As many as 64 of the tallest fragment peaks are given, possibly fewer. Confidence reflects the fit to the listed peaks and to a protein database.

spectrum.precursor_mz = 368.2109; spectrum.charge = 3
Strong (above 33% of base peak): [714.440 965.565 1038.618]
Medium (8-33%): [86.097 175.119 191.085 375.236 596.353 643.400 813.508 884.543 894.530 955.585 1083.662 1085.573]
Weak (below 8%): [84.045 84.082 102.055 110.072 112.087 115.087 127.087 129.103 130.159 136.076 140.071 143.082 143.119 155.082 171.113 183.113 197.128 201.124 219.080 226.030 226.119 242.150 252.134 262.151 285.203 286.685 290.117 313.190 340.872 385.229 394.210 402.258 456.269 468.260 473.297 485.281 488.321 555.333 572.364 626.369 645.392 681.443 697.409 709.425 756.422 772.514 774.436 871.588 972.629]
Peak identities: {"R-17 immonium": 112.087, "b2-64": 155.082, "y1": 175.119, "a2": 191.085, "b2": 219.080, "b3-64": 226.119, "int. AAV": 242.150, "y5(2+)": 286.685, "b3": 290.117, "int. AAVA": 313.190, "y3-17": 385.229, "y3": 402.258, "y4-17": 456.269, "y4": 473.297, "y5-17": 555.333, "y5": 572.364, "y6-17": 626.369, "y6": 643.400, "y7-17": 697.409, "y7": 714.440, "y8": 813.508, "y9": 884.543, "y10": 955.585}
Proposed sequence: M[Oxidation]AAVAAVAARR
How sure: 0.99
Close rivals: nothing close
Modified residues: oxidation on M1 | Mass error: +2.9 ppm | Intensity explained: 36% | Bond coverage: 9 of 10 | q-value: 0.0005 | Source protein: Neutral alpha-glucosidase AB (GANAB, Q14697) | Location: 1-11 | Order not shown by the fragments: A9-R10

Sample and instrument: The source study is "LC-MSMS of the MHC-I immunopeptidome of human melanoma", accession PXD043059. Material from Homo sapiens was analysed. Sample conditions: extract: MHC class I immunoprecipitated peptides. Digestion: none; peptides measured without protease treatment. Measured on orbitrap.